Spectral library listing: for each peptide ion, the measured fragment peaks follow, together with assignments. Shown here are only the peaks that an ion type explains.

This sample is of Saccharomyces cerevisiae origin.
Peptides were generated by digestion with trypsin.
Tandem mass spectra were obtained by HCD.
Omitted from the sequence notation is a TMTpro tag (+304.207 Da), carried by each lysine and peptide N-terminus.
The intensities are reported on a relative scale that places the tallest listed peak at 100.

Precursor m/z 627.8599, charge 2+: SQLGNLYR
136.076 26 immonium Y
157.108 8 y1-H2O
158.092 14 y1-NH3
175.119 97 y1
285.155 16 internal-LGN
305.214 13 tag ion
321.156 26 y2-NH3
338.182 18 y2
392.246 15 b1
434.238 12 y3-NH3
451.266 11 y3
520.305 56 b2
548.282 18 y4-NH3
565.308 9 y4
605.392 8 a3
618.856 23 prec-H2O^2+
619.346 8 prec-NH3^2+
622.329 19 y5
633.389 30 b3
690.410 36 b4
735.416 20 y6
776.458 11 a5
804.453 100 b5
846.446 7 y7-NH3
863.472 26 y7
889.542 16 a6
917.537 43 b6
Confidence: high

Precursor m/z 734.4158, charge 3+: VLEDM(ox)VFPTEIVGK
120.081 27 immonium F
171.113 11 internal-PT-CO
181.097 16 internal-PT-H2O
199.107 13 internal-PT
231.098 5 internal-TE
243.134 4 internal-LE
263.070 7 internal-DM(ox)
305.214 11 tag ion
310.139 27 internal-PTE-H2O
328.150 31 internal-PTE
374.101 7 internal-EDM(ox)-H2O
376.288 5 a1
392.112 5 internal-EDM(ox)
404.283 27 b1
441.234 16 internal-PTEI
451.320 20 y1
475.218 4 internal-FPTE
508.342 100 y2
517.367 26 b2
540.304 4 internal-PTEIV
607.410 69 y3
646.410 18 b3
720.494 26 y4
743.427 4 b4-H2O
761.437 67 b4
844.473 19 b5-CH4SO
849.537 8 y5
908.472 87 b5
943.542 23 b6-CH4SO
950.584 8 y6
979.545 13 a6
989.532 4 b6-H2O
1007.540 61 b6
1029.632 4 y7-H2O
1047.636 41 y7
1090.610 19 b7-CH4SO
1126.613 10 a7
1154.608 59 b7
Confidence: high

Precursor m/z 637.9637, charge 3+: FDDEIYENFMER
120.081 8 immonium F
136.075 60 immonium Y
158.092 2 y1-NH3
175.119 17 y1
226.082 2 internal-EN-H2O
234.123 3 internal-NF-CO
244.092 2 internal-EN
245.077 2 internal-DE
262.119 2 internal-NF
265.118 9 internal-YE-CO
287.135 3 y2-NH3
293.113 7 internal-YE
304.161 5 y2
305.214 6 tag ion
391.162 2 internal-ENF
407.156 3 internal-YEN
418.175 4 y3-NH3
424.289 2 a1
435.202 10 y3
452.283 9 b1
567.310 11 b2
582.270 12 y4
679.286 6 y5-NH3
682.337 46 b3
696.314 38 y5
783.385 17 a4
807.345 6 y6-H2O
808.331 5 y6-NH3
811.380 100 b4
825.356 37 y6
896.469 8 a5
906.455 2 b5-H2O
924.464 36 b5
971.393 5 y7-NH3
988.419 69 y7
1087.526 2 b6
1101.503 9 y8
Confidence: high

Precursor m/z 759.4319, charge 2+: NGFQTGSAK
305.214 45 tag ion
391.263 13 a1
419.258 72 b1
451.321 84 y1
476.279 39 b2
522.358 33 y2
595.353 35 a3
609.390 33 y3
623.348 59 b3
666.412 69 y4
723.411 12 a4
751.413 100 b4
767.459 72 y5
852.454 28 b5
878.496 17 y6-NH3
895.517 23 y6
909.476 20 b6
996.508 26 b7
1042.586 10 y7
1067.546 20 b8
1099.607 18 y8
Confidence: high

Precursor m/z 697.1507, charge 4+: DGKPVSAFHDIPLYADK
110.071 19 immonium H
120.081 6 immonium F
136.076 4 immonium Y
183.149 16 internal-IP-CO
211.144 13 internal-IP
253.093 14 internal-HD
305.215 5 tag ion
374.207 5 internal-PLY
400.161 7 internal-FHD
420.242 5 b1
451.321 24 y1
455.288 14 b3^2+
505.796 8 y6^2+
516.633 9 b9^3+
553.349 9 b5^2+
554.975 83 b10^3+
555.310 100 b10^3+ M+1
566.348 20 y2
587.858 4 b6-H2O^2+
592.669 8 b11^3+
593.004 12 b11^3+ M+1
596.864 10 b6^2+
623.378 5 b7-H2O^2+
625.020 4 b12^3+
625.355 5 b12^3+ M+1
632.382 33 b7^2+
637.385 27 y3
705.916 48 b8^2+
800.448 32 y4
831.959 29 b10^2+
832.460 33 b10^2+ M+1
888.499 3 b11^2+
889.002 6 b11^2+ M+1
913.531 10 y5
1010.584 42 y6
Confidence: high